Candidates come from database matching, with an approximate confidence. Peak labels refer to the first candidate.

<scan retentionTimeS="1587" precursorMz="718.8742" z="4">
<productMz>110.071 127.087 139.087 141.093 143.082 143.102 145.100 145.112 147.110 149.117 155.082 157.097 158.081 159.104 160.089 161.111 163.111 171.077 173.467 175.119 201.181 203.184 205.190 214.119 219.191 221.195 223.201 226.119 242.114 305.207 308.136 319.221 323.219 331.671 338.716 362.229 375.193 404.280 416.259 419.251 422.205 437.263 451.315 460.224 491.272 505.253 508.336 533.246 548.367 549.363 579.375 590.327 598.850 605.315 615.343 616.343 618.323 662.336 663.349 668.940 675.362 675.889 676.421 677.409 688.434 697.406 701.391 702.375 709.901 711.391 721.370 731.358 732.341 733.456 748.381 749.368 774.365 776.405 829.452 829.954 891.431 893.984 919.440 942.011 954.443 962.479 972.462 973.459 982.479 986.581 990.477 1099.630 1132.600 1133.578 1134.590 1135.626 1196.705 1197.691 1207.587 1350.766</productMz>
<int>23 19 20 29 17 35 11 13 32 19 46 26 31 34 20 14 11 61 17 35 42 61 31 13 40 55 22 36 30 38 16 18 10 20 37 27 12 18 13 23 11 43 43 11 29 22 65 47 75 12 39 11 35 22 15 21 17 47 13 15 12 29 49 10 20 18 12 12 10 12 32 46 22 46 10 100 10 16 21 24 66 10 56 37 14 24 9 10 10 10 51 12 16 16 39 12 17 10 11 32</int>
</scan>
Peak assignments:
451.315: y1+ +K(itraq8)
508.336: y2+ +G
579.375: y3+ +A
676.421: y4+ +P
338.716: y4++
733.456: y5+ +G
986.581: y8+ +GPV
1099.630: y9+ +P(ox)
1196.705: y10+ +P
598.850: y10++
1350.766: y12+ +PG
675.889: y12++
829.452: y15++ +P(ox)GH
942.011: y18++ +PGA
1134.590: y23++
362.229: b1+ +(itraq8)-G
491.272: b2+ +E
605.315: b3+ +N
662.336: b4+ +G
749.368: b5+ +S
919.440: b7+ +P(ox)G
990.477: b8+ +A
972.462: b19++
590.327: y10-NH3++
731.358: b5-H2O+
732.341: b5-NH3+
973.459: b8-NH3+
962.479: a8+
226.119: int(GAP)
242.114: int(P(ox)GA)
308.136: int(P(ox)GH)
422.205: int(PGPP(ox)G)
533.246: int(PGAP(ox)GH)
110.071: immonium H
829.954: y15++ iso1
Rank 1: (itraq8)-GENGSP(ox)GAPGAP(ox)GHPGPP(ox)GPVGPAGK(itraq8) [0.60] or (itraq8)-GENGSP(ox)GAP(ox)GAPGHPGPP(ox)GPVGPAGK(itraq8) [0.05] or something unlisted [0.35]
Positional isomers that this scan does not fully resolve.
Observed mass: 2871.468 Da

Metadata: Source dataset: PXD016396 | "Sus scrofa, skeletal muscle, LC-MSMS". Taxon: Sus scrofa domesticus. Conditions of this sample: run type: fraction series; strain: Duroc x Landrace x Large White crossbred; material: longissimus dorsi skeletal muscle; multiplexed diets: control (1.31% lysine), lysine deficiency (0.83% lysine), lysine rescue, pooled reference; fraction: 10. Protease: trypsin. The instrument was Orbitrap Fusion, and the fragmentation method was HCD.